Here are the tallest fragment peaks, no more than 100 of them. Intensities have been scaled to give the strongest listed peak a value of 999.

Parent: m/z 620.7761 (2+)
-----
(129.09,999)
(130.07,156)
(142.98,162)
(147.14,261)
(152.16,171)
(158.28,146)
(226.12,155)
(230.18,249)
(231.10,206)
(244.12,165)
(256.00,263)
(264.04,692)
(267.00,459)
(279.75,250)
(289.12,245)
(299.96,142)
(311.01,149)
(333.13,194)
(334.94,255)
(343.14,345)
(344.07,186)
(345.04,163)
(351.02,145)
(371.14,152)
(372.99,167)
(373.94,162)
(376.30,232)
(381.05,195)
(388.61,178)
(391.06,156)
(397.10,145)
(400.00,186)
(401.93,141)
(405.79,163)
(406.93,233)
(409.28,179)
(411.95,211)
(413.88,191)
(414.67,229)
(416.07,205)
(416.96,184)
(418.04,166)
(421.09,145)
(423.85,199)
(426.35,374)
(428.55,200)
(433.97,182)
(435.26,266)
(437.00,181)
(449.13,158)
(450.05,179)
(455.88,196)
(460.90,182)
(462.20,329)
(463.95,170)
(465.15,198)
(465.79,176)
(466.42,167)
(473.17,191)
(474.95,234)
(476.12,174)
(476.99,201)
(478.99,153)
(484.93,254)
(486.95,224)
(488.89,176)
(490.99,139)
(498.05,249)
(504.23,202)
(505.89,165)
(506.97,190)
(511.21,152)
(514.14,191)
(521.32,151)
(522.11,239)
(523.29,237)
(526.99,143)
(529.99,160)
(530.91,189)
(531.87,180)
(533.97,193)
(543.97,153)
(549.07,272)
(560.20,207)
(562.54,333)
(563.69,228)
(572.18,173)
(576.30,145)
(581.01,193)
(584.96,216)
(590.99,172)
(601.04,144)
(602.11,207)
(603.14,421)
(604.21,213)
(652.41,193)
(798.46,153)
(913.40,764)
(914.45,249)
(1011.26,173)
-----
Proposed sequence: TKDDEGAT(ph)PVK
Est. probability: 99%
Also possible: -
Elemental formula: C48H82N13O23P
Theoretical neutral mass: 1239.5384 Da
Bond coverage: 4 of 10
From protein: Ubiquitin carboxyl-terminal hydrolase 34 (Usp34, Q6ZQ93)
Protein's organism: Mus musculus
Precursor neutral mass: 1239.538 Da
Peak labels: 129.09 -> y1-H2O+, 147.14 -> y1+, 230.18 -> b2+, 343.14 -> y3+, 426.35 -> y4-H3PO4+, 652.41 -> y6+, 798.46 -> y8-H3PO4+, 913.40 -> y9-H3PO4+, 914.45 -> y9-H3PO4+ isotope, 1011.26 -> y9+

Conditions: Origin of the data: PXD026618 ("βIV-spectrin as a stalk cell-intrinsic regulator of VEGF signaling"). The analysed material came from Mus musculus. Sample conditions: material: endothelial cells; extract: phosphopeptide enrichment, Fe-NTA. Recorded on Orbitrap Fusion Lumos. Fragment masses are of low resolution, good to about 0.5 m/z.